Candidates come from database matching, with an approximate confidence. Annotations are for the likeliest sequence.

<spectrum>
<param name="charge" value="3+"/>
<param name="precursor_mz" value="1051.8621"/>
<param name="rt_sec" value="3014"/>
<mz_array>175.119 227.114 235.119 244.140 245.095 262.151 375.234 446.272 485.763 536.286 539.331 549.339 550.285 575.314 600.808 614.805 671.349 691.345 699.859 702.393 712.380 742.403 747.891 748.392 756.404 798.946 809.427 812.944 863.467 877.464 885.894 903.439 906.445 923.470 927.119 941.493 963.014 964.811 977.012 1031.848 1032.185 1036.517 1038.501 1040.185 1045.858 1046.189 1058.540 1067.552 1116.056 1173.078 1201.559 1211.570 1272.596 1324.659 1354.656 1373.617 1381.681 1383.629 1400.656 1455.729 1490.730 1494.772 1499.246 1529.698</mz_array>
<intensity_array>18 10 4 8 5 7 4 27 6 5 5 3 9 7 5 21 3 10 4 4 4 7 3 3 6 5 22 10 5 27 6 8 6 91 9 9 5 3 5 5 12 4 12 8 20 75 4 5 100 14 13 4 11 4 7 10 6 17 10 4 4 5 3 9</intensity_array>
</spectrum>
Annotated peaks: 175.119 = y(1)+ +R, 262.151 = y(2)+ +S, 375.234 = y(3)+ +L, 446.272 = y(4)+ +A, 575.314 = y(5)+ +E, 712.380 = y(6)+ +H, 809.427 = y(7)+ +P, 923.470 = y(8)+ +N, 1038.501 = y(9)+ +D, 1201.559 = y(10)+ +Y, 1272.596 = y(11)+ +A, 1400.656 = y(12)+ +Q, 1529.698 = y(13)+ +E, 1455.729 = y(25)++, 244.140 = b(2)+ +SR, 485.763 = b(8)++, 550.285 = b(9)++ +E, 614.805 = b(10)++ +E, 671.349 = b(11)++ +L, 699.859 = b(12)++ +G, 756.404 = b(13)++ +L, 812.944 = b(14)++ +I, 877.464 = b(15)++ +E, 941.493 = b(16)++ +Q, 977.012 = b(17)++ +A, 1058.540 = b(18)++ +Y, 1116.056 = b(19)++ +D, 1173.078 = b(20)++ +N, 1354.656 = b(23)++ +PHE, 906.445 = y(8)-NH3+, 1383.629 = y(12)-NH3+, 227.114 = b(2)-NH3+, 1211.570 = b(10)-NH3+, 1324.659 = b(11)-NH3+, 1381.681 = b(12)-NH3+, 691.345 = b(12)-NH3++, 1494.772 = b(13)-NH3+, 747.891 = b(13)-NH3++, 1045.858 = precursor-H2O+++, 1046.189 = precursor-NH3+++, 235.119 = PH internal, 748.392 = b(13)-NH3++ isotope
Peptide: SRLNQSQREELGLIEQAYDNPHEALSR (almost certain, 99%)
Chemical formula: C132H213N43O47
Calculated mass: 3152.5599 Da
Matched intensity: 84%
Source protein: Pre-mRNA-processing-splicing factor 8 (PRPF8, Q6P2Q9)
Protein positions: 854-880
Order not fixed by the main ion series: S1-R2, L3-R8

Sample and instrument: The sample originates from Homo sapiens. Experimental condition: strain: HEK293; material: cells; extract: total proteome; method: SILAC labelling; fraction: 11. The digest was prepared with trypsin. Precursor fragmentation: HCD.